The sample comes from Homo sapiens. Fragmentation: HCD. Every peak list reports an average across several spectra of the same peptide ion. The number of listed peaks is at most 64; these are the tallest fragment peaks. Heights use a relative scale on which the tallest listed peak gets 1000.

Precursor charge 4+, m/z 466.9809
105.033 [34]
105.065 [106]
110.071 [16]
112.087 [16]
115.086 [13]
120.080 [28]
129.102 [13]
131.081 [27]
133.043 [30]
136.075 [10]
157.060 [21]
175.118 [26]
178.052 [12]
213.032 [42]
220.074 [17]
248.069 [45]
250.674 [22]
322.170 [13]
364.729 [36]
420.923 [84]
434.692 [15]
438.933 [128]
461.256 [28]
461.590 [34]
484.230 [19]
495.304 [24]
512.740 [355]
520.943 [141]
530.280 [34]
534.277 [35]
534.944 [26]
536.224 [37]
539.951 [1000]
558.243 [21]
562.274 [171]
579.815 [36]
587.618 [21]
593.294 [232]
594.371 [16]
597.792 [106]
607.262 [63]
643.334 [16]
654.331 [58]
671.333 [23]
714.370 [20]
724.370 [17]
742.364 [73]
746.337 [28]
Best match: SC(cam)GPRIAVGGFRAGSC(cam)GR
Confidence: 0.99
Molecular formula: C75H125N29O23S2 | Calculated monoisotopic mass: 1863.8945 Da | Bonds covered: 11 of 17
Marked peaks: 539.951: y16³⁺, 512.740: y10²⁺, 593.294: y17³⁺, 562.274: y11²⁺, 520.943: y15³⁺, 597.792: y12²⁺, 742.364: b7, 607.262: y6, 654.331: y13²⁺, 248.069: b2, 536.224: y5, 133.043: immonium C(cam), 120.080: immonium F, 746.337: y7-NH3, 175.118: y1, 671.333: b6, 558.243: b5, 714.370: a7, 484.230: y9²⁺, 220.074: a2, 594.371: internal PRIAVG, 112.087: immonium R-NH3, 643.334: a6